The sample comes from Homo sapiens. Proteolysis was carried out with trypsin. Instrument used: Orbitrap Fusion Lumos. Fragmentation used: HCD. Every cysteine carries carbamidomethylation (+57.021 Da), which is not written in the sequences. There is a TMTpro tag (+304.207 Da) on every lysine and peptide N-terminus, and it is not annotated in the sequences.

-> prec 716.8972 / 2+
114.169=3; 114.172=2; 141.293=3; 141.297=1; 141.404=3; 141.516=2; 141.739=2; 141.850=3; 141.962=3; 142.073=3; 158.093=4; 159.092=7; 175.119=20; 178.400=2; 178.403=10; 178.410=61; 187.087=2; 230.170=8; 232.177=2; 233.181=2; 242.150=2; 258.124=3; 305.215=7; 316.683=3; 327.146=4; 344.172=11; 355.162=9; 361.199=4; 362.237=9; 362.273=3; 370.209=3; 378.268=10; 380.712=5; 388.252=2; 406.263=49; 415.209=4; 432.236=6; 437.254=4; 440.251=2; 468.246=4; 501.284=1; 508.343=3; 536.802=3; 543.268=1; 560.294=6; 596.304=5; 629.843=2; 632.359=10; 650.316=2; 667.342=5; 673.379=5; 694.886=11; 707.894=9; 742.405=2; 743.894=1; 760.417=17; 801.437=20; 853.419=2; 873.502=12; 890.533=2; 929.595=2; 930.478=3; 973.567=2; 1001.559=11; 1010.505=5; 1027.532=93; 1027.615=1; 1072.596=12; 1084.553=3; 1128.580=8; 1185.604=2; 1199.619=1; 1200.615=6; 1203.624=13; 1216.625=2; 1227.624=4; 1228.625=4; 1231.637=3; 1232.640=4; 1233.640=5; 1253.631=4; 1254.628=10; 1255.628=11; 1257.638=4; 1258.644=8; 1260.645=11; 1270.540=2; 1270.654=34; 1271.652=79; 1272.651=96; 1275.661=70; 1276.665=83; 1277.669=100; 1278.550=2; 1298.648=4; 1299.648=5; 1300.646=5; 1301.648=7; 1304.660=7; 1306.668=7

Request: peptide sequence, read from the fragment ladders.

The precursor appears at m/z 716.8972 with charge 2+; its neutral mass is 1431.780 Da.

y series from the C-terminal end, starting value H2O + H+ (19.018):
y1 175.119: +156.101 = R
y2 361.199: +186.080 = W
y3 432.236: +71.037 = A
y4 560.294: +128.058 = Q
y5 673.379: +113.085 = L/I
y6 801.437: +128.058 = Q
y7 930.478: +129.041 = E
y8 1027.532: +97.054 = P
From the last y ion to the whole peptide (MH+): 405.26 = T with the terminal +304.21

Starting from a proton (1.007), the b series reads from the N-terminus:
b1 406.263: +405.256 = T with the terminal +304.21
b3 632.359: +226.096 = a gap that could be E + P
b4 760.417: +128.058 = Q
b5 873.502: +113.085 = L/I
b6 1001.559: +128.057 = Q
b7 1072.596: +71.037 = A
How far from the last b ion to MH+ minus water? 342.18 = a gap that could be R + W

Record: peptide TPEQLQAWR, matched; mass 1431.780 Da, calculated. The masses do not tell L from I, so that choice is not read from the ladders.

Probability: 99%
Ions assigned:
175.12: y_1+
361.20: y_2+
432.24: y_3+
560.29: y_4+
673.38: y_5+
801.44: y_6+
930.48: y_7+
1027.53: y_8+
406.26: b_1+
632.36: b_3+
760.42: b_4+
873.50: b_5+
1001.56: b_6+
1072.60: b_7+
158.09: y_1-NH3+
344.17: y_2-NH3+
415.21: y_3-NH3+
543.27: y_4-NH3+
1010.51: y_8-NH3+
742.41: b_4-H2O+
378.27: a_1+
973.57: a_6+
707.89: p-H2O++
355.16: int(PEQ)
370.21: int(QLQ)
468.25: int(PEQL)
596.30: int(PEQLQ)
667.34: int(PEQLQA)
159.09: immonium W
305.22: cleaved tag